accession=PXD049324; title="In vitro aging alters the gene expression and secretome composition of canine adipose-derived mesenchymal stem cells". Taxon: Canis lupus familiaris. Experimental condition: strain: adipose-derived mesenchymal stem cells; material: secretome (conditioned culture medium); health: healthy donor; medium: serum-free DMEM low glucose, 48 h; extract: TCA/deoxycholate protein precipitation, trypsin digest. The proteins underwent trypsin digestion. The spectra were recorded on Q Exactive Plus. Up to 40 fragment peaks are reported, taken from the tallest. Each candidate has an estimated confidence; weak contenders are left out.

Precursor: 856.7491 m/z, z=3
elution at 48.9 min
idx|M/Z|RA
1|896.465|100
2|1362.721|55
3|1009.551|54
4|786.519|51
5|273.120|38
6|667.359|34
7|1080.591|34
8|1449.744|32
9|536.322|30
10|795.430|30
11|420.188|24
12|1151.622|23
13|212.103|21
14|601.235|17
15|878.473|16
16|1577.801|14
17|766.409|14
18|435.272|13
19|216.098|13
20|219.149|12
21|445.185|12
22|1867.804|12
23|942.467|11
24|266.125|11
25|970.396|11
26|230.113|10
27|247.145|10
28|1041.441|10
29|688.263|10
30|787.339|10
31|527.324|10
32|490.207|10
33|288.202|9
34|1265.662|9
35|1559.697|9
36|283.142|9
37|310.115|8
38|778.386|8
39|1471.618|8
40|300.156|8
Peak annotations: 896.465 y(7), 1362.721 y(12), 1009.551 y(8), 273.120 b(3), 667.359 y(5), 1080.591 y(9), 1449.744 y(13), 536.322 y(4), 795.430 y(6), 420.188 b(4), 1151.622 y(10), 212.103 internal PN, 1577.801 y(14), 435.272 y(3), 216.098 internal SQ, 219.149 internal FV-28, 266.125 internal HQ, 230.113 internal TQ, 247.145 internal FV, 288.202 y(2), 1265.662 y(11), 1559.697 b(15), 283.142 internal PNA, 310.115 internal GDH, 778.386 y(6)-17, 1471.618 b(14)-17
Proposed peptide: GSQFVYGDHQSPNAAITQMTFLR
Confidence: firm, 99%
Lower-ranked matches: none close
Calculated mass: 2567.2227 Da
Error: +1.1 ppm
Share of listed intensity explained: 75%
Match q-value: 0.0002
Species: Canis lupus
Residues whose order the peaks leave open: G1-Q3, V5-H9, L22-R23